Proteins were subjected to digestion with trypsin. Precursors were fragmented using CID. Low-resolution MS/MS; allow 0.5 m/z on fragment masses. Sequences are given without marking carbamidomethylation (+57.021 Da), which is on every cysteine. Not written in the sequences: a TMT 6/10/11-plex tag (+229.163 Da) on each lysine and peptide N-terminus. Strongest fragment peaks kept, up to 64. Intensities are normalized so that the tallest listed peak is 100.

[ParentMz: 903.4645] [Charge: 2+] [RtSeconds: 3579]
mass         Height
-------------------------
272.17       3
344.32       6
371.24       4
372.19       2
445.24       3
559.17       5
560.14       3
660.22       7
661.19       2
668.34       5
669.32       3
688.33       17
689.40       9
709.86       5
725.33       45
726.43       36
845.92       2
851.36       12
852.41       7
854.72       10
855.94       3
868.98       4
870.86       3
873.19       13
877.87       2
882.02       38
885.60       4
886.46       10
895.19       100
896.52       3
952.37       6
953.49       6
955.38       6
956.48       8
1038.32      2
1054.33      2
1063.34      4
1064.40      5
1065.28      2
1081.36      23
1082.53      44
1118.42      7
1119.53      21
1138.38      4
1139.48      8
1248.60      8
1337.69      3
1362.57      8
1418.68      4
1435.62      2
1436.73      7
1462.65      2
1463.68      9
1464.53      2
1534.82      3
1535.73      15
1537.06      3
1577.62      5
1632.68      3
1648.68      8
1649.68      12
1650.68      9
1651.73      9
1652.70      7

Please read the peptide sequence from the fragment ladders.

The neutral mass is 1804.914 Da for the 2+ precursor at m/z 903.4645.

y ladder (C-terminus first), start = water + proton (19.018):
y2 272.17: +253.15 = a gap, perhaps P + R
y3 371.24: +99.07 = V
y? 668.34: +297.10 = a gap, perhaps C(+57.02) + H
y? 725.33: +56.99 = G
y? 854.72: +129.39 = E
y? 955.38: +100.66 = T
y? 1118.42: +163.04 = Y
y? 1462.65: +344.23 = an unresolved gap
How far from the last y ion to MH+? 343.27 = N with the terminal +229.16

b ladder (N-terminus first), start = proton (1.007):
b1 344.32: +343.31 = N with the terminal +229.16
b2 445.24: +100.92 = T
b3 559.17: +113.93 = N
b4 688.33: +129.16 = E
b5 851.36: +163.03 = Y
b6 952.37: +101.01 = T
b7 1081.36: +128.99 = E
b8 1138.38: +57.02 = G
b? 1435.62: +297.24 = a gap, perhaps C(+57.02) + H
b? 1534.82: +99.20 = V
Remainder from the last b ion to MH+ minus water: 253.09 = a gap, perhaps P + R

That gives NTNEYTEG[297.24]V[253.15]; these steps do not settle the rest.

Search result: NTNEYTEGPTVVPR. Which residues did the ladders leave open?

- PTV: calculated 297.169, observed 297.24
- PR: calculated 253.154, observed 253.15
Total: 1804.916 Da calculated, 1804.914 Da from the precursor.

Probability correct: 99%
Fragment assignments: y2 272.17, b1 344.32, y3 371.24, b2 445.24, b3 559.17, a4 660.22, y6 668.34, b4 688.33, b4+i 689.40, y7 725.33, b5 851.36, b5+i 852.41, y8 854.72, b6 952.37, y9 955.38, b7-18 1063.34, b7-17 1064.40, b7-17+i 1065.28, b7 1081.36, y10 1118.42, b8 1138.38, b11-17 1418.68, b11 1435.62, y13 1462.65, b12 1534.82